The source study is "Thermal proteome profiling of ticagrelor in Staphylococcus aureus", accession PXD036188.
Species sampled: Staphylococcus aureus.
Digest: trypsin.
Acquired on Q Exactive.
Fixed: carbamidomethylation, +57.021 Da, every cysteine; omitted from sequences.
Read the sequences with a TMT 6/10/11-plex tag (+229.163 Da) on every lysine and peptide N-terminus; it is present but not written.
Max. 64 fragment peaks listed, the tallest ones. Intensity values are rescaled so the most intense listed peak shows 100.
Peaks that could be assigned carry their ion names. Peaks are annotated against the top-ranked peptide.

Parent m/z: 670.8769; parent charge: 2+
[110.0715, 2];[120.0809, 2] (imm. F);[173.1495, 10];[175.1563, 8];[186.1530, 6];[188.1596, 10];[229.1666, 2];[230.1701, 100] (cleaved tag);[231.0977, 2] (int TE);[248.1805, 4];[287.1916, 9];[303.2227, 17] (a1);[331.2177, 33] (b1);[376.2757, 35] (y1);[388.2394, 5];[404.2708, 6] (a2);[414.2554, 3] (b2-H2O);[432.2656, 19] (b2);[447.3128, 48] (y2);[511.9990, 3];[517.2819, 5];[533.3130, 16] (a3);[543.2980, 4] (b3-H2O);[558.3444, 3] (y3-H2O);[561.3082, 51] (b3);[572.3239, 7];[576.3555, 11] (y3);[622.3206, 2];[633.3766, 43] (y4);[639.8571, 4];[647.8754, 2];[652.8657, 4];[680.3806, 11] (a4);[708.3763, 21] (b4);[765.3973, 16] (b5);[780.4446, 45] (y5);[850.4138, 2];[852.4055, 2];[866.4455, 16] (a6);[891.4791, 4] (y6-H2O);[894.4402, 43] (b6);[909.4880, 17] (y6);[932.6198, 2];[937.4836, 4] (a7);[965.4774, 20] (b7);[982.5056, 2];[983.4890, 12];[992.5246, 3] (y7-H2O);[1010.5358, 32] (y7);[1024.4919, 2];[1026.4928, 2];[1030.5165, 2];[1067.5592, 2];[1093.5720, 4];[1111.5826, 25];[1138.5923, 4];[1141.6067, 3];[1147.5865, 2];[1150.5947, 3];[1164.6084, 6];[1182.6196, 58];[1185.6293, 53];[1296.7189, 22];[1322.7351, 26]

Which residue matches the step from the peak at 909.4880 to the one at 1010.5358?
Delta = 101.0478; match: threonine (T) (residue mass 101.0477).

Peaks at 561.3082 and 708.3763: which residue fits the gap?
The difference is 147.0681, which corresponds to phenylalanine (F), residue mass 147.0684.

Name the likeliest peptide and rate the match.
TTEFGEAK
Confidence: firm

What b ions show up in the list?
b1, b2, b3, b4, b5, b6 and b7.

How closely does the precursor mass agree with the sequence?
The deviation from the calculated m/z of 670.8767 is +0.2 ppm.

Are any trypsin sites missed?
Missed sites: 0.